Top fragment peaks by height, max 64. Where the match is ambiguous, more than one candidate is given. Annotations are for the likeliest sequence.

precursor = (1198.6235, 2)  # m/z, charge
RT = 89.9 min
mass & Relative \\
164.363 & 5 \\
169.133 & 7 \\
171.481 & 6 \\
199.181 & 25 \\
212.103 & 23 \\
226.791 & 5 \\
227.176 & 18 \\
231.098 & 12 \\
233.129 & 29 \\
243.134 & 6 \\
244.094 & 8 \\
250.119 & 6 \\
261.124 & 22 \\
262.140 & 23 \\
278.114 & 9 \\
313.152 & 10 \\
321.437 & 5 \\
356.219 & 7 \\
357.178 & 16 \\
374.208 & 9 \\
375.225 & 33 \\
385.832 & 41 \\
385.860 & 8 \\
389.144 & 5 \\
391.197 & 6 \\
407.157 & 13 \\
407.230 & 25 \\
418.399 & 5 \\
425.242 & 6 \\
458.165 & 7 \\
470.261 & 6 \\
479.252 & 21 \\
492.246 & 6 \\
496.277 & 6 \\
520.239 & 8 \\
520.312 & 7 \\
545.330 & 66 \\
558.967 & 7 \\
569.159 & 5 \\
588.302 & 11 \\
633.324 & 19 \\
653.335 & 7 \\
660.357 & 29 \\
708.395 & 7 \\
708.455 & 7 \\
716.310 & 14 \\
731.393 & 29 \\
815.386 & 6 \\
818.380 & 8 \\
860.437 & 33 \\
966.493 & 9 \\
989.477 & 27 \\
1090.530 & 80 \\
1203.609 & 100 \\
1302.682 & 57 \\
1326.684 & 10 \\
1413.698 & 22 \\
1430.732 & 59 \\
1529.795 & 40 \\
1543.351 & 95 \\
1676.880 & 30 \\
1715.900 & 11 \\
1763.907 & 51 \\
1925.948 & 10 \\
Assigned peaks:
y(11): 1203.609
y(10): 1090.530
y(5): 545.330
y(13): 1430.732
y(12): 1302.682
y(16): 1763.907
y(14): 1529.795
y(8): 860.437
y(3): 375.225
y(15): 1676.880
y(7): 731.393
y(6): 660.357
y(9): 989.477
a(2): 199.181
y(2): 262.140
y(13)-NH3: 1413.698
b(5): 633.324
b(2): 227.176
internal-LEN: 357.178
internal-ENY: 407.157
internal-TE: 231.098
internal-NY: 278.114
b(8): 966.493
internal-LENY: 520.239
internal-EN: 244.094
b(3): 356.219
internal-NY-CO: 250.119
internal-LE: 243.134
b(4): 470.261
internal-ENY-H2O: 389.144
Sequences that fit:
1. ILENYSFVQVLTEEADGIIDK	almost certain, 99%
Modifications: none
Chemical formula: C108H170N24O37

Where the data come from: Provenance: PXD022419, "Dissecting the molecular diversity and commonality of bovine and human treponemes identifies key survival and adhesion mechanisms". Conditions of this sample: organism: Treponema phagedenis; material: cell pellet. Protease: trypsin. What were the spectra measured on? Q Exactive.